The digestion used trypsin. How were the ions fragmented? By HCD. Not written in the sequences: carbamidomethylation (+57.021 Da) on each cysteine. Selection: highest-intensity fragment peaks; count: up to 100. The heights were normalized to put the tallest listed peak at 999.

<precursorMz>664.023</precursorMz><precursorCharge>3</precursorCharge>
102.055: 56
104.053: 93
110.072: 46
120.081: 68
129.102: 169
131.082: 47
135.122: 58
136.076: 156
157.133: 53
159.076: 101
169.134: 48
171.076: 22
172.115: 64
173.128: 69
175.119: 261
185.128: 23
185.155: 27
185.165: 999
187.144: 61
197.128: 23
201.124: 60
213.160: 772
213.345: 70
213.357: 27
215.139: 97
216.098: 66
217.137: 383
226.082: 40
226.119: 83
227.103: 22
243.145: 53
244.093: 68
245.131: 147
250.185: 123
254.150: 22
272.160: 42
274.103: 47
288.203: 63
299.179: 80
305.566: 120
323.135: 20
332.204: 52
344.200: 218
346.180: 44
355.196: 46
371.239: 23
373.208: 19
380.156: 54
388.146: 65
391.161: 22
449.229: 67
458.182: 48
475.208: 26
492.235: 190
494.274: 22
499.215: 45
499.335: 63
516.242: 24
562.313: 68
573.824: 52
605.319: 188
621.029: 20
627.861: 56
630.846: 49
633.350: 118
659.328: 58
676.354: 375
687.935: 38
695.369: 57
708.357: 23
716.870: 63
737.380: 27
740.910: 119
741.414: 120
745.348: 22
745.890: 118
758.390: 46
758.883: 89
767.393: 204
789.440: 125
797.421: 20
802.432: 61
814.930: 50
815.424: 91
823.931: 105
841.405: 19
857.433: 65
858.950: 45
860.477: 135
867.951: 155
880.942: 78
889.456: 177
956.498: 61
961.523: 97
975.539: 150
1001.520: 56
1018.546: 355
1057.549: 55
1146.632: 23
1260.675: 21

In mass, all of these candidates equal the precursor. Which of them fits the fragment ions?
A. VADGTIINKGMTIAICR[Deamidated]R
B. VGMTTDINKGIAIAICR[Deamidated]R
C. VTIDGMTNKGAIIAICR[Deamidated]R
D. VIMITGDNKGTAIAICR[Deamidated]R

Answer D: VIMITGDNKGTAIAICR[Deamidated]R. b and y ions that find a matching peak: 6 for A, 7 for B, 7 for C and 19 for D.

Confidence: probable, 85%
What each peak is: imm M = 104.053; int TG-28 = 131.082; int AI-28 = 157.133; int TG = 159.076; y1 = 175.119; int AI = 185.128; a2 = 185.165; int IT-28 = 187.144; int IT-18 = 197.128; b2 = 213.160; int IT = 215.139; int IM-28 = 217.137; int NK = 243.145; int IM = 245.131; int ITG-18 = 254.150; int ITG = 272.160; int TGD = 274.103; y2 = 332.204; b3 = 344.200; int MIT = 346.180; int TGDN = 388.146; y3-17 = 475.208; y3 = 492.235; y10^2+ = 573.824; y4 = 605.319; y11^2+ = 630.846; y5-17 = 659.328; y5 = 676.354; y13-17^2+ = 708.357; y13^2+ = 716.870; b15-18^2+ = 740.910; b15-18^2+ M+1 = 741.414; y14-18^2+ = 758.390; y14-17^2+ = 758.883; y14^2+ = 767.393; y6 = 789.440; y15-18^2+ = 814.930; y15-17^2+ = 815.424; y15^2+ = 823.931; y7 = 860.477; y16-17^2+ = 880.942; y16^2+ = 889.456; y8 = 961.523; y9-17 = 1001.520; y9 = 1018.546; y10 = 1146.632; y11 = 1260.675